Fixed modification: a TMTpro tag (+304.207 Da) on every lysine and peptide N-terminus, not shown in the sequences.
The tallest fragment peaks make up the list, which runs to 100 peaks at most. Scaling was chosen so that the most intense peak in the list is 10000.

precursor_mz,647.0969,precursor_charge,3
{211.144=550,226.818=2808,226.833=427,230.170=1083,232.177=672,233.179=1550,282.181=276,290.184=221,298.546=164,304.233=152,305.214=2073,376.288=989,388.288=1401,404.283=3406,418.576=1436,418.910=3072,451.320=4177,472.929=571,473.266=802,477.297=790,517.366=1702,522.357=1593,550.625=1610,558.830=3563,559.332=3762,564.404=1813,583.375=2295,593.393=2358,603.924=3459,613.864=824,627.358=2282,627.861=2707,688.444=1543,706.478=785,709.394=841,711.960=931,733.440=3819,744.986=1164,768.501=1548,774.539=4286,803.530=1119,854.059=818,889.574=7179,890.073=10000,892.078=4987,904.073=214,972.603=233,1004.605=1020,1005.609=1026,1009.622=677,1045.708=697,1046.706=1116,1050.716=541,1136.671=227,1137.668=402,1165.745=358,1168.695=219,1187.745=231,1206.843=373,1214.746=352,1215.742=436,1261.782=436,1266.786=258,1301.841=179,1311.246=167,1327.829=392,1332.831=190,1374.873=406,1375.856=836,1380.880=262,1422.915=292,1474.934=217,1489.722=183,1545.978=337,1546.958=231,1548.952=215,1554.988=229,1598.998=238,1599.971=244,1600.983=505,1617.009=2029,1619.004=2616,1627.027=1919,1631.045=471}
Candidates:
1. VITDKPIIK, 99%
Mods: only the fixed ones; Elemental formula: C72[13C]21H162N14[15N]6O22; Monoisotopic mass: 1938.2699 Da; Explained intensity: 30%; Bond coverage: 6 of 8; Order not fixed by the main ion series: T3-D4, P6-I7
Marked peaks: intact tag (305.214), a1 (376.288), b1 (404.283), y1 (451.320), b2 (517.366), y2 (564.404), b5++ (583.375), y5++ (603.924), b7++ (688.444), y7++ (711.960), b4 (733.440), b8++ (744.986), y8++ (768.501), y4 (774.539), b5 (1165.745), y5 (1206.843), y7 (1422.915)

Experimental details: Protein digestion was performed with trypsin. The spectra were recorded on Orbitrap Fusion Lumos.